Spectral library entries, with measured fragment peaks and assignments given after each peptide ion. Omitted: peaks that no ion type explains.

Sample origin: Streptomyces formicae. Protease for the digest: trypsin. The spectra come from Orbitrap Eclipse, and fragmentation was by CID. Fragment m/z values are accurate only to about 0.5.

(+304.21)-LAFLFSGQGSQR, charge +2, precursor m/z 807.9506
390.3	312	y3
391.3	87	y3 M+1
418.4	999	b1
419.3	312	b1 M+1
489.4	791	b2
632.3	170	y6
636.4	547	b3
719.3	378	y7
749.5	719	b4
866.5	554	y8
896.5	257	b5
979.5	311	y9
983.6	137	b6
1126.5	342	y10
1168.7	117	b8
1197.6	674	y11
1423.7	125	b11-NH3
Est. probability: 0.99